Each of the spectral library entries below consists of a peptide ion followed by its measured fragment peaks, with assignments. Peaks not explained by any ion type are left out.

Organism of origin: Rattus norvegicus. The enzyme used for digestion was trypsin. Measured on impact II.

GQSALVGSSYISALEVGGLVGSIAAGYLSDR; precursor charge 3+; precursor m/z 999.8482
186.088 13 b2
255.108 24 b3-H2O
344.155 12 b4
377.175 22 y3
457.240 40 b5
490.256 8 y4
556.306 29 b6
595.318 7 b7-H2O
596.303 10 b7-NH3
653.326 20 y5
682.344 7 b8-H2O
700.363 9 b8
710.333 33 y6
781.373 52 y7
852.419 86 y8
965.500 17 y9
1052.524 9 y10
1063.522 13 b11
1091.559 7 y11-H2O
1109.557 100 y11
1203.609 15 b13-H2O
1208.629 22 y12
Reliability: secure

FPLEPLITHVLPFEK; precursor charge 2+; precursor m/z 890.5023
217.134 42 a2
245.129 86 b2
340.184 62 int PLE
358.212 66 b3
423.220 31 y3
459.257 55 a4
487.248 81 b4
520.274 95 y4
562.332 28 int PLITH
633.352 27 y5
661.403 54 int PLITHV
732.430 32 y6
852.449 70 y7-NH3
869.485 33 y7
1083.615 22 y9
1147.647 47 b10
1293.749 100 y11
1422.802 22 y12
Reliability: secure

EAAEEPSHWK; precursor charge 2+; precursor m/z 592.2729
159.091 15 imm(W)
201.089 34 b2
244.132 7 a3
272.127 16 b3
316.162 6 y2-NH3
333.189 29 y2
373.174 5 a4
383.191 5 y6-H2O^2
401.173 6 b4
456.708 6 y7^2
470.255 17 y3
557.279 13 y4
583.266 14 prec-H2O^2
654.339 100 y5
765.357 6 y6-H2O
783.368 27 y6
894.424 6 y7-H2O
895.404 16 y7-NH3
912.423 21 y7
983.458 34 y8
Reliability: secure

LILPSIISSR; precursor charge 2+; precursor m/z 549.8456
199.180 25 a2
227.174 10 b2
298.173 2 int LPS
349.181 8 y3
436.762 3 y8^2
462.262 12 y4
575.350 8 y5
644.362 2 y6-H2O
662.380 23 y6
741.432 5 y7-H2O
759.431 100 y7
872.516 24 y8
985.603 3 y9
Reliability: secure